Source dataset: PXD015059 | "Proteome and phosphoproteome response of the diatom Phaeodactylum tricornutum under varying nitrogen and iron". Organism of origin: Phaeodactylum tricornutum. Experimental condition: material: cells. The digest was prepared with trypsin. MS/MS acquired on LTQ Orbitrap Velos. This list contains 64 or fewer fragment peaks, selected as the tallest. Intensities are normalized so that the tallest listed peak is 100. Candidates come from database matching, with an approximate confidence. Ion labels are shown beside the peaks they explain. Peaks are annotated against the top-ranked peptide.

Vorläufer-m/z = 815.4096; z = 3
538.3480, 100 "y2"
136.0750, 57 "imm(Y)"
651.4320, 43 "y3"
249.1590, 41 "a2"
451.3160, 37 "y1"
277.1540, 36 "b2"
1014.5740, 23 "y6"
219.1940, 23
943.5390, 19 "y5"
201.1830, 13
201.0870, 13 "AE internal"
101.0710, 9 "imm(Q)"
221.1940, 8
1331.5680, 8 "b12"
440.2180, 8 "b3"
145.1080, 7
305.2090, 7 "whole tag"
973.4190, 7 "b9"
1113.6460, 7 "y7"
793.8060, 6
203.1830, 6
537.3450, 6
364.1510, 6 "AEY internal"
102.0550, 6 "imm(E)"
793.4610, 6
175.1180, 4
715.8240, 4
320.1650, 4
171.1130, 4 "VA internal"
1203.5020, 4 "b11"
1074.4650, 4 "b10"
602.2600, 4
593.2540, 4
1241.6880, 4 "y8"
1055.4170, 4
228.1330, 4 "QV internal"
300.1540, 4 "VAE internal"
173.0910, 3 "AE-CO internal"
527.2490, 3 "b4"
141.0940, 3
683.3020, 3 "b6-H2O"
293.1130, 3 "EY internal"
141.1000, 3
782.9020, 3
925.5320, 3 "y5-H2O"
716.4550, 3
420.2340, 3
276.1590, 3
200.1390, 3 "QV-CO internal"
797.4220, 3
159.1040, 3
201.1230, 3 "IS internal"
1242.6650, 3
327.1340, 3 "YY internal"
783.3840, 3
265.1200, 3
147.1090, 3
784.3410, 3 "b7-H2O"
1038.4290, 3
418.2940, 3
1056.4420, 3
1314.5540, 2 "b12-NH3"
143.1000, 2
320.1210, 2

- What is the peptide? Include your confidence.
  {"IYYSSSTGNTEQVAEYISK(+304.21)": "near certain"}

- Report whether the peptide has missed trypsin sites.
  No, none.

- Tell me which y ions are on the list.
  y1, y2, y3, y5, y6, y7 and y8.

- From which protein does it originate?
  Flavodoxin-like domain-containing protein (PTTT1_LOCUS35102, A0A8J9X989), residues 41 to 59.